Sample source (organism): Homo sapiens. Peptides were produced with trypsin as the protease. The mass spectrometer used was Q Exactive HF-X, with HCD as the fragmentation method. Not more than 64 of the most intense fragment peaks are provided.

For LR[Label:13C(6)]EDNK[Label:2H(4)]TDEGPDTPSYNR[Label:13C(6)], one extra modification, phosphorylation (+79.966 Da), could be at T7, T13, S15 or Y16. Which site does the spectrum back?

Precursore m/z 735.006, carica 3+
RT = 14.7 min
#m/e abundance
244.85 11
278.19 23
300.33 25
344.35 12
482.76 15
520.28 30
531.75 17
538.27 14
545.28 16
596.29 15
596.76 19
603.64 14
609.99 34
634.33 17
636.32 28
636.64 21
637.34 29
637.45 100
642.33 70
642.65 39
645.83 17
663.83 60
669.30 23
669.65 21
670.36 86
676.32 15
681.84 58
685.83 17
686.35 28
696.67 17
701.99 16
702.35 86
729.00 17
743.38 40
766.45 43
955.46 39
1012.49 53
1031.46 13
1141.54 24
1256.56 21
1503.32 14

T7 accounts for y6+ at 743.38, y8+ at 955.46 and y9+ at 1012.49, which T13 cannot do. Compatible with y5+ at 642.33, y6+ at 743.38 and y9+ at 1012.49: T7. Not compatible: S15. Placement on T7 fits y5+ at 642.33, y6+ at 743.38 and y9+ at 1012.49; placement on Y16 does not. Modified at T7: LR[Label:13C(6)]EDNK[Label:2H(4)]T[Phospho]DEGPDTPSYNR[Label:13C(6)].

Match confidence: 99%
Ion assignments: 545.28 [y4+], 642.33 [y5+], 743.38 [y6+], 955.46 [y8+], 1012.49 [y9+], 1141.54 [y10+], 1256.56 [y11+], 520.28 [b4+], 634.33 [b5+], 766.45 [b6+], 531.75 [b8++], 482.76 [b8-H3PO4++], 681.84 [b12-H3PO4++], 702.35 [prec-H3PO4+++], 729.00 [prec-H2O+++]